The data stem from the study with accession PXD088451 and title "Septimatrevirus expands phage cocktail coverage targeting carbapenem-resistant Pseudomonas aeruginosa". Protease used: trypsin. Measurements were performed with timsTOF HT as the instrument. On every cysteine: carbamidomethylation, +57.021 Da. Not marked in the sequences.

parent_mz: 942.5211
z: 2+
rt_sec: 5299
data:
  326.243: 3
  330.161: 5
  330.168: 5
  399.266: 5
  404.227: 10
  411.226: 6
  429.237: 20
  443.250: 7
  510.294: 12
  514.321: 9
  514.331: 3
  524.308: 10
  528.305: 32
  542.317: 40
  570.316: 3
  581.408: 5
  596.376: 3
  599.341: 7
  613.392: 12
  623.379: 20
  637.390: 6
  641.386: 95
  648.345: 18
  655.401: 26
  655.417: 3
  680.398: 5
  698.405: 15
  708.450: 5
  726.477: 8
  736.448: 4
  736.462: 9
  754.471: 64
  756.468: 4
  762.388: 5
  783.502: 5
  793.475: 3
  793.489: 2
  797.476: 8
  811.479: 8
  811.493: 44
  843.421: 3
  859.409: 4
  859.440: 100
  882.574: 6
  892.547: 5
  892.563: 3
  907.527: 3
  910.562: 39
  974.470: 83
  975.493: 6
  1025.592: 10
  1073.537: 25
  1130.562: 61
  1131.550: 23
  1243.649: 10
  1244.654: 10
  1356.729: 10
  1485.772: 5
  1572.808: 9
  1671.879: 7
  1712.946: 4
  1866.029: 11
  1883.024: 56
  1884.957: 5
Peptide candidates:
1. VLVSELIGVDPNPFTQR [0.99]
Chemical formula: C85H138N22O26
Monoisotopic mass: 1883.0153 Da
Error: +6.6 ppm
Share of listed intensity explained: 71%
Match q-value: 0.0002
Neutral mass: 1883.028 Da
Order not shown by the fragments: V1-L2, P13-F14, T15-R17
Fragment ions: [(404.227, "y3"), (648.345, "y5"), (762.388, "y6"), (859.440, "y7"), (974.470, "y8"), (1073.537, "y9"), (1130.562, "y10"), (1243.649, "y11"), (1356.729, "y12"), (1485.772, "y13"), (1572.808, "y14"), (1671.879, "y15"), (399.266, "b4"), (528.305, "b5"), (641.386, "b6"), (754.471, "b7"), (811.493, "b8"), (910.562, "b9"), (1025.592, "b10"), (510.294, "b5-H2O"), (623.379, "b6-H2O"), (736.462, "b7-H2O"), (793.475, "b8-H2O"), (892.547, "b9-H2O"), (613.392, "a6"), (726.477, "a7"), (783.502, "a8"), (330.168, "int SEL"), (429.237, "int LVSE"), (443.250, "int SELI"), (1244.654, "y11 isotope")]